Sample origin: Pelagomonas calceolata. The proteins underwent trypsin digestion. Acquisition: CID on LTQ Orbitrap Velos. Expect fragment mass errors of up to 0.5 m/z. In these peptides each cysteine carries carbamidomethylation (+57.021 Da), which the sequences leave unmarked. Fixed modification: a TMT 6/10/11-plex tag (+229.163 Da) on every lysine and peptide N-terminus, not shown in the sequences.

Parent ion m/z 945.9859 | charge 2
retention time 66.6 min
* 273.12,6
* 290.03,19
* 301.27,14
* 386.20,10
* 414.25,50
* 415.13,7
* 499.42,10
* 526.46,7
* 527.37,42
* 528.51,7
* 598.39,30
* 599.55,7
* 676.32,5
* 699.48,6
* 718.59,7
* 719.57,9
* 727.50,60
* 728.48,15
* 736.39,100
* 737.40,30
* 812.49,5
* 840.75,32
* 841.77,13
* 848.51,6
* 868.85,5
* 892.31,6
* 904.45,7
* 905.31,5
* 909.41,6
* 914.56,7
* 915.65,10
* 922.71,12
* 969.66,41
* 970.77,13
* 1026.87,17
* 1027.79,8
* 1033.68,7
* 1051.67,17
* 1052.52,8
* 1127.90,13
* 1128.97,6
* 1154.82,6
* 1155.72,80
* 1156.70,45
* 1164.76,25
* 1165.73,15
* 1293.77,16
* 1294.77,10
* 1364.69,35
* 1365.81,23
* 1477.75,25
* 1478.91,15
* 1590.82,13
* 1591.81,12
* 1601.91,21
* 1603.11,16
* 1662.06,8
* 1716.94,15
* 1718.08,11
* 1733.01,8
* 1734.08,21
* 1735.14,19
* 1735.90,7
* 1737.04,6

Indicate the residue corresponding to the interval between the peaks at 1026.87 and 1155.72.
The gap equals 128.85 and corresponds to glutamate (E), which has a residue mass of 129.04.

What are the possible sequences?
ALIAELEGEPSFDDR
ID confidence: 99%

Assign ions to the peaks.
290.03 -> y2 | 301.27 -> b1 | 386.20 -> a2 | 414.25 -> b2 | 415.13 -> b2 M+1 | 499.42 -> a3 | 526.46 -> y9++ | 527.37 -> b3 | 528.51 -> b3 M+1 | 598.39 -> b4 | 599.55 -> b4 M+1 | 699.48 -> a5 | 718.59 -> y6-H2O | 727.50 -> b5 | 728.48 -> b5 M+1 | 736.39 -> y6 | 737.40 -> y6 M+1 | 812.49 -> a6 | 840.75 -> b6 | 841.77 -> b6 M+1 | 848.51 -> y7-NH3 | 904.45 -> y8-H2O | 905.31 -> y8-H2O M+1 | 922.71 -> y8 | 969.66 -> b7 | 970.77 -> b7 M+1 | 1026.87 -> b8 | 1027.79 -> b8 M+1 | 1033.68 -> y9-H2O | 1051.67 -> y9 | 1052.52 -> y9 M+1 | 1155.72 -> b9 | 1156.70 -> b9 M+1 | 1164.76 -> y10 | 1165.73 -> y10 M+1 | 1293.77 -> y11 | 1294.77 -> y11 M+1 | 1364.69 -> y12 | 1365.81 -> y12 M+1 | 1477.75 -> y13 | 1478.91 -> y13 M+1 | 1590.82 -> y14 | 1591.81 -> y14 M+1 | 1601.91 -> b13 | 1716.94 -> b14 | 1718.08 -> b14 M+1